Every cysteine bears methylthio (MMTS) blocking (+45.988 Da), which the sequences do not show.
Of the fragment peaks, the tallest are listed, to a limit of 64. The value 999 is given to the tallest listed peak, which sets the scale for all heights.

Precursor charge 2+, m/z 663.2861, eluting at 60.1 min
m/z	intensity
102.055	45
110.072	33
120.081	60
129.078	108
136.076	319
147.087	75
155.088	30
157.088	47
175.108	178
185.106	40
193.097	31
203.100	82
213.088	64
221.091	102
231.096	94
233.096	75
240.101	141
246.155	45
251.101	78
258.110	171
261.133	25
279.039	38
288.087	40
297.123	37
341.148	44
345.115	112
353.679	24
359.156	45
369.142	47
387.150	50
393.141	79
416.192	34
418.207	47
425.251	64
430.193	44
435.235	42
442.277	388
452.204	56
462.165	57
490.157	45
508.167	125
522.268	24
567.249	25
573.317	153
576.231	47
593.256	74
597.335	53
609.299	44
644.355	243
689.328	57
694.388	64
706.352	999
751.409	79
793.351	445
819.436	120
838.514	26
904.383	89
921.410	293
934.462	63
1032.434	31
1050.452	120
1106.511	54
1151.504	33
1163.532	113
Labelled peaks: y_2 (246.155); y_4 (442.277); y_5 (573.317); y_6 (644.355); y_7 (793.351); y_8 (921.410); y_9 (1050.452); y_10 (1151.504); y_4-NH3 (425.251); y_8-NH3 (904.383); y_9-H2O (1032.434); y_10-H2O^2+ (567.249); b_3-H2O (258.110); b_4-H2O (387.150); internal-TEQ-H2O (341.148); internal-TEQ (359.156); immonium E (102.055)
Peptide candidates: {"SSTEQCAMPVAR": "99%"}
PTMs: only the fixed ones
Matched intensity: 35%
Source protein: P-type domain-containing protein (A0A8V0Y0A1)
Residues: 25-36
Organism: Gallus gallus
Precursor neutral mass: 1324.558 Da
Order not shown by the fragments: P9-V10, A11-R12

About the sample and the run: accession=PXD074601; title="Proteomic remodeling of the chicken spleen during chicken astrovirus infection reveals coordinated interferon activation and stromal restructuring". Species sampled: Gallus gallus. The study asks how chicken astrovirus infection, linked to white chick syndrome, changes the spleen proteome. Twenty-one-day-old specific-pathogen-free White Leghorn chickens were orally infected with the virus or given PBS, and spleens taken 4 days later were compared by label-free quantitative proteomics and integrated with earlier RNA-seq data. Spleen homogenized in SDS buffer, FASP digestion with trypsin/LysC after TCEP reduction and MMTS alkylation; nanoAcquity UPLC RP-18 160 min gradient, Q Exactive, data-dependent top-12 MS/MS, label-free quantification. Conditions of this sample: strain: specific-pathogen-free White Leghorn; material: spleen; time: 4 days post-infection. Protein digestion was performed with trypsin. The mass spectrometer was Q Exactive.